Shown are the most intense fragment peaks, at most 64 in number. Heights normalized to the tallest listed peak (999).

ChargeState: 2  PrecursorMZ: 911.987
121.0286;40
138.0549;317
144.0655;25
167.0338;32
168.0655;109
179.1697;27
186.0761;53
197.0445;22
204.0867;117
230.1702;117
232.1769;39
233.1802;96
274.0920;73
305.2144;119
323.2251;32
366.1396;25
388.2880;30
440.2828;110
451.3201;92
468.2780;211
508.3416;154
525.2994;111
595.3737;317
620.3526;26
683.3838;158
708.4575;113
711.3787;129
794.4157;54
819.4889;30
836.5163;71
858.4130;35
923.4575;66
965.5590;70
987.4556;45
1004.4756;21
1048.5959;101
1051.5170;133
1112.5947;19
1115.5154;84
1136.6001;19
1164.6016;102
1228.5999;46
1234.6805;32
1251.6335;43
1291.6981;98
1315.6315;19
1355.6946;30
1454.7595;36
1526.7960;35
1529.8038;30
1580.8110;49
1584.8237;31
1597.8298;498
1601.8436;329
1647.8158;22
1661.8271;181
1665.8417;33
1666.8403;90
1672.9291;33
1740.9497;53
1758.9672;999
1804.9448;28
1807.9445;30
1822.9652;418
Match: [TMTpro]-YGWM[Oxidation]EQISGK[TMTpro] (0.99)
Chemical formula: C70[13C]14H129N15[15N]4O23S | Explained intensity: 45% | Cleavages seen: 9 of 9 | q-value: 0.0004 | Protein: Heterochromatin protein 1-binding protein 3 (HP1BP3, A0A9F5N4C3) | Protein positions: 391-400 | Protein's organism: Python bivittatus
Peak identities: 305.2144 = whole tag; 440.2828 = a_1; 451.3201 = y_1; 468.2780 = b_1; 508.3416 = y_2; 525.2994 = b_2; 595.3737 = y_3; 683.3838 = a_3; 708.4575 = y_4; 711.3787 = b_3; 794.4157 = b_4-CH4SO; 819.4889 = y_5-NH3; 836.5163 = y_5; 858.4130 = b_4; 923.4575 = b_5-CH4SO; 965.5590 = y_6; 987.4556 = b_5; 1048.5959 = y_7-CH4SO; 1051.5170 = b_6-CH4SO; 1112.5947 = y_7; 1115.5154 = b_6; 1164.6016 = b_7-CH4SO; 1228.5999 = b_7; 1234.6805 = y_8-CH4SO; 1251.6335 = b_8-CH4SO; 1291.6981 = y_9-CH4SO; 1315.6315 = b_8; 1355.6946 = y_9; 1822.9652 = precursor

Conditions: organism=Python bivittatus. Experimental condition: material: heart ventricle tissue; mixed: pooled feeding timepoints (TMT multiplex). Protease for the digest: trypsin. The instrument was Q Exactive HF-X. The software merged each recognised isotope cluster into one peak at charge 1.